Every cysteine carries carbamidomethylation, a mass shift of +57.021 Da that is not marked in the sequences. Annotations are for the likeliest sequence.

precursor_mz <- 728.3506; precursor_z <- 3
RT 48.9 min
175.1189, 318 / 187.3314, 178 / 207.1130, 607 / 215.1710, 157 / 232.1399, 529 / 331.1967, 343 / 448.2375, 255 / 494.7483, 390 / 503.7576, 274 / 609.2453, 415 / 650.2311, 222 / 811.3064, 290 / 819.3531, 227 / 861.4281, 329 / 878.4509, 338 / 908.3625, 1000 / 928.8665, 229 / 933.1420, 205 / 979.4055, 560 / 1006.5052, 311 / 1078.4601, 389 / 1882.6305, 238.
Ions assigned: y1 at 175.1189 | y2 at 232.1399 | b11-H2O++ at 494.7483 | b11++ at 503.7576 | y5 at 609.2453 | y7 at 811.3064 | b10-NH3 at 861.4281 | b10 at 878.4509 | y8 at 908.3625 | y9 at 979.4055 | b11 at 1006.5052 | y10 at 1078.4601
Peptide candidates:
1. QALSHAAAGAQVVAPSDMMDGR [90%]
Calculated monoisotopic mass: 2182.0259 Da; Mass error: +1.9 ppm; Matched intensity: 66%; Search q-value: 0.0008; Precursor neutral mass: 2182.030 Da; Order not shown by the fragments: Q1-A10, S16-D17, M18-D20

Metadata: The peptides result from digestion with trypsin. Spectra were acquired by HCD fragmentation; the instrument was Q Exactive.